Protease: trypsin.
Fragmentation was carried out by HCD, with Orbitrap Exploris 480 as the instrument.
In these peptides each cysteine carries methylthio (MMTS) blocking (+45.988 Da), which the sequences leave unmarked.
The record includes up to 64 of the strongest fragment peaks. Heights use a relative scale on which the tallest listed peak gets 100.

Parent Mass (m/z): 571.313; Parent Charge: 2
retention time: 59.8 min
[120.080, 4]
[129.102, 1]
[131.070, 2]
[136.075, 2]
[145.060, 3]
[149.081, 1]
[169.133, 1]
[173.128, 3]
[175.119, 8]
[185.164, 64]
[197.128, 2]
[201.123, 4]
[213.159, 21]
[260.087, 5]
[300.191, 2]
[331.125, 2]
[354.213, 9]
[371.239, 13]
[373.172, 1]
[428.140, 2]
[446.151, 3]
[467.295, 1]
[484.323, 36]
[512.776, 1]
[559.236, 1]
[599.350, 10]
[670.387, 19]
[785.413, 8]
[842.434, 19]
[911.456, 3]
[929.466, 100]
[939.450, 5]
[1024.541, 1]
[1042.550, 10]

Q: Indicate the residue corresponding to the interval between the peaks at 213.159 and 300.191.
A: The gap is 87.032, which matches serine (S), residue mass 87.032.

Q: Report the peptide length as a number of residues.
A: 11 residues in total.

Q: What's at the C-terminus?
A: Arginine, written R.

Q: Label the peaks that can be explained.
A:
- 175.12: y_1
- 371.24: y_3
- 484.32: y_4
- 599.35: y_5
- 670.39: y_6
- 785.41: y_7
- 842.43: y_8
- 929.47: y_9
- 1042.55: y_10
- 213.16: b_2
- 300.19: b_3
- 354.21: y_3-NH3
- 467.30: y_4-NH3
- 911.46: y_9-H2O
- 1024.54: y_10-H2O
- 512.78: y_10-H2O++
- 185.16: a_2
- 145.06: internal-SG
- 169.13: internal-PV-CO
- 173.13: internal-LS-CO
- 197.13: internal-PV
- 201.12: internal-LS
- 260.09: internal-SGD
- 331.13: internal-SGDA
- 373.17: internal-LSGD

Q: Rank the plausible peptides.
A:
* VLSGDADLPVR (99%)

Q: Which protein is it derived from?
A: Sas10 C-terminal domain-containing protein (Mp_4g18120, A0AAF6BB54), residues 536 to 546; the same sequence is also encoded elsewhere (other genes: 1).